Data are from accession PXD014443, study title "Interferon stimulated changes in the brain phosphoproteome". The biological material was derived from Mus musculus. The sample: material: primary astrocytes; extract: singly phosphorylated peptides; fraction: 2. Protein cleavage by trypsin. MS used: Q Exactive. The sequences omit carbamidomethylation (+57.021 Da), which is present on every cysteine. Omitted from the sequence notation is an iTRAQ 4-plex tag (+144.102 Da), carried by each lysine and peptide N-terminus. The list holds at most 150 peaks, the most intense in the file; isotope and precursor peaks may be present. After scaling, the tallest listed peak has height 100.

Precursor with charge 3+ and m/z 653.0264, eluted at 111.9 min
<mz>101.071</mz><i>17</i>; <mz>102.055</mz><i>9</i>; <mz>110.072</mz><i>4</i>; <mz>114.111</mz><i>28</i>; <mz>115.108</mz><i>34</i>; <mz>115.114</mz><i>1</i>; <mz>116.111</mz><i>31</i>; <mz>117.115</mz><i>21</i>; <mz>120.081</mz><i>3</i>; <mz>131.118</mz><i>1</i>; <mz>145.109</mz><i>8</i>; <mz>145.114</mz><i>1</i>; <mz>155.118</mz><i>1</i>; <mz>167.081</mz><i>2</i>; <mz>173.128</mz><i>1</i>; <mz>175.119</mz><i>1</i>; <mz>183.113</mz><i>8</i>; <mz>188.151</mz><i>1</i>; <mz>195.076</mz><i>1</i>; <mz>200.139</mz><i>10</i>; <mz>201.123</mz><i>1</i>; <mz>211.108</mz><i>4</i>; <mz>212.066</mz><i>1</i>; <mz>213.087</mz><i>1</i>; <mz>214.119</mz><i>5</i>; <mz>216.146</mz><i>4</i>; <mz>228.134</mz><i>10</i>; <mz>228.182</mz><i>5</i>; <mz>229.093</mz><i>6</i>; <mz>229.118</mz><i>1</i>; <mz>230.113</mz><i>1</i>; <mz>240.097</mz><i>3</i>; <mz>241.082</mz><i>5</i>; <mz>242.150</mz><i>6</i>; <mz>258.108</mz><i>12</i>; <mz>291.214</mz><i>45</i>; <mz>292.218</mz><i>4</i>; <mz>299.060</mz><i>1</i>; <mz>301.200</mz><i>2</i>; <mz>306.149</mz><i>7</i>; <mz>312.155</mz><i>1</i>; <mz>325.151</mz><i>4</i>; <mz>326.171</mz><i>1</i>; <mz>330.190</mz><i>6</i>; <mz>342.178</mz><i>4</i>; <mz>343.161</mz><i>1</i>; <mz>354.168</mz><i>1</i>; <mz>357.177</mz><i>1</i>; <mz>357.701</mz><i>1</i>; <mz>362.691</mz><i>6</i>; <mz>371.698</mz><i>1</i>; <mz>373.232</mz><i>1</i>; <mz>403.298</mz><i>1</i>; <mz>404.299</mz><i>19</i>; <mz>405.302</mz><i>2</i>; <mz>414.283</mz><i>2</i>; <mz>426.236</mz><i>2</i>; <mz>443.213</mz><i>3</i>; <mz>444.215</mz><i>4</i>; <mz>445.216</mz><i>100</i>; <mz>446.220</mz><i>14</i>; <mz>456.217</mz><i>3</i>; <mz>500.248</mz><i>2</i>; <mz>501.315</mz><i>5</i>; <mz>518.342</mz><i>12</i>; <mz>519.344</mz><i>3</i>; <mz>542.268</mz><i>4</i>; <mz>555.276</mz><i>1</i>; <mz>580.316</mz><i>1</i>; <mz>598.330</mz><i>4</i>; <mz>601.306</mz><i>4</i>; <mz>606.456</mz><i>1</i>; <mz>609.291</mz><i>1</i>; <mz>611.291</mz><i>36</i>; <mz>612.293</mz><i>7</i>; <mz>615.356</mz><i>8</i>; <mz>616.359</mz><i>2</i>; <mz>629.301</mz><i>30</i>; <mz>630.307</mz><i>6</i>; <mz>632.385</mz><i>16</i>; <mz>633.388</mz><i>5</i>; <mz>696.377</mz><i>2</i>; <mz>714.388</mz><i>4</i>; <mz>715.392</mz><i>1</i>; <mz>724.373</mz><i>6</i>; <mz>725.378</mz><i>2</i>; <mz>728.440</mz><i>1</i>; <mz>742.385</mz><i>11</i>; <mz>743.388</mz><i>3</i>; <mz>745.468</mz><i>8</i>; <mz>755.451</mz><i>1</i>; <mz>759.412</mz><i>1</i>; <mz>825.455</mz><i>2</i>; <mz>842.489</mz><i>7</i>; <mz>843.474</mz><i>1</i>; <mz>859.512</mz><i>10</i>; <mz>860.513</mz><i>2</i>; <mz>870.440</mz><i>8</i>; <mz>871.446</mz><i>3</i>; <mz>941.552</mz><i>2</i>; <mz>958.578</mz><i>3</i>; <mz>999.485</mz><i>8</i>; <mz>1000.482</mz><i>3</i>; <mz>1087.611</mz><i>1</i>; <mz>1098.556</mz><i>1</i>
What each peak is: 101.071 imm Q, 102.055 imm E, 114.111 reporter, 115.108 reporter, 115.114 reporter, 116.111 reporter, 117.115 reporter, 145.109 whole tag, 173.128 internal-SL-28, 183.113 internal-SL-18, 188.151 a1, 200.139 internal-NL-28, 201.123 internal-SL, 211.108 internal-EV-18, 213.087 internal-DP, 214.119 internal-VN, 216.146 b1, 228.134 internal-NL, 229.093 internal-NN, 229.118 internal-EV, 230.113 internal-QE-28, 240.097 internal-QE-18, 242.150 internal-LQ, 258.108 internal-QE, 291.214 y1, 292.218 y1 iso1, 325.151 internal-EVN-18, 330.190 b2, 342.178 internal-NLN, 343.161 internal-EVN, 357.177 internal-QEV, 404.299 y2, 405.302 y2 iso1, 426.236 internal-PSLQ, 445.216 b3, 446.220 b3 iso1, 456.217 internal-NLNN, 501.315 y3-17, 518.342 y3, 519.344 y3 iso1, 542.268 b4, 555.276 internal-PSLQE, 601.306 a5, 611.291 b5-18, 612.293 b5-18 iso1, 615.356 y4-17, 616.359 y4-17 iso1, 629.301 b5, 630.307 b5 iso1, 632.385 y4, 633.388 y4 iso1, 714.388 a6, 715.392 a6 iso1, 724.373 b6-18, 725.378 b6-18 iso1, 728.440 y5-17, 742.385 b6, 743.388 b6 iso1, 745.468 y5, 842.489 y6-17, 859.512 y6, 860.513 y6 iso1, 870.440 b7, 871.446 b7 iso1, 941.552 y7-17, 958.578 y7, 999.485 b8, 1000.482 b8 iso1, 1098.556 b9
Hits: {"ANDPSLQEVNLNNIK": "99%"}
Modified residues: only the fixed ones | Elemental formula: C78[13C]6H141N23[15N]2O28 | Mass error: +2.7 ppm | Intensity explained: 89% | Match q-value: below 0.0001 | From protein: Tropomodulin-2 (Tmod2, Q9JKK7) | Taxon: Mus musculus | Precursor neutral mass: 1956.057 Da | Order not shown by the fragments: none